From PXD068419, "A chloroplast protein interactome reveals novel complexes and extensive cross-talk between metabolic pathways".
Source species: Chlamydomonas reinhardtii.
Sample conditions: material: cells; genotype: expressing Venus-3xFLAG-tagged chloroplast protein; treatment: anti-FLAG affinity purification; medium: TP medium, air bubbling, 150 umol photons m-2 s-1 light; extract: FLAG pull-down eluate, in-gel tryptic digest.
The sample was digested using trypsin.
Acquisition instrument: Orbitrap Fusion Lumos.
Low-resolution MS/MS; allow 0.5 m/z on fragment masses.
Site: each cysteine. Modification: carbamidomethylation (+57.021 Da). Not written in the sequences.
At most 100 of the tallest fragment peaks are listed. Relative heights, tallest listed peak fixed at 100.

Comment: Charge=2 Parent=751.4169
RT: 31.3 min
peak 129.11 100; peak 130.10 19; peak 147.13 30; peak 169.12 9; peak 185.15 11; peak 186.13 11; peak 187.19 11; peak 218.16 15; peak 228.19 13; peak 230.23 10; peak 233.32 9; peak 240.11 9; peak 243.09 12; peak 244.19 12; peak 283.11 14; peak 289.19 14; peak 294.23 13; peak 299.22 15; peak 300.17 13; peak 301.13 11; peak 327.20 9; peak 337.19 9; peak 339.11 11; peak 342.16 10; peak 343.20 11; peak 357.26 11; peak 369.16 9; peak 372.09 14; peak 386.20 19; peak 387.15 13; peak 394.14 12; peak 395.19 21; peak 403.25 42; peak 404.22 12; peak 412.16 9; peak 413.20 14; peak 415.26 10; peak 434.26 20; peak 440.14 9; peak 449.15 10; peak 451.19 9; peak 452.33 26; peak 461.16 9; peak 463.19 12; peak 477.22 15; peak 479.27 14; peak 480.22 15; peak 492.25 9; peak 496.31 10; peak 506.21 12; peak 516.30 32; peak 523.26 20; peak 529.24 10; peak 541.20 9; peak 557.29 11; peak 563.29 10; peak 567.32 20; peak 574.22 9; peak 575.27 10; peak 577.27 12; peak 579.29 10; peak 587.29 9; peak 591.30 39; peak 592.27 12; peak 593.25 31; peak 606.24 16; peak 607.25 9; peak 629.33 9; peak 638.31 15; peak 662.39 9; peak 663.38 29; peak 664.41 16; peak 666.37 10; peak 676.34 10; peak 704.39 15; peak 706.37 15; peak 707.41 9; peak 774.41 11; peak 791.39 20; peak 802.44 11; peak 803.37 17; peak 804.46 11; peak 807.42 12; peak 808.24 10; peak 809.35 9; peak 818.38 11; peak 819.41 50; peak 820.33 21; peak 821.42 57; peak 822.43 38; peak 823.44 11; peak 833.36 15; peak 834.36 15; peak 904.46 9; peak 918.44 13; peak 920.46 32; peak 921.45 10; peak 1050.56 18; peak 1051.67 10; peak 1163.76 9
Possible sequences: {"(pyro)-QVKLDIALDQTFK": 0.99}
PTMs: cyclisation to pyroglutamate on the N-terminus | Monoisotopic mass: 1500.8188 Da | Cleavages seen: 9 of 12 | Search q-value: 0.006 | Organism: Chlamydomonas reinhardtii | Precursor neutral mass: 1500.819 Da | Order not shown by the fragments: Q1-K3, A7-L8
Peak identities: 129.11 -> y1-H2O, 147.13 -> y1, 294.23 -> y2, 339.11 -> b3, 395.19 -> y3, 434.26 -> b4-H2O, 452.33 -> b4, 523.26 -> y4, 567.32 -> b5, 638.31 -> y5, 662.39 -> b6-H2O, 663.38 -> b6-NH3, 664.41 -> b6-NH3 isotope, 822.43 -> y7, 823.44 -> y7 isotope, 1050.56 -> y9, 1051.67 -> y9 isotope, 1163.76 -> y10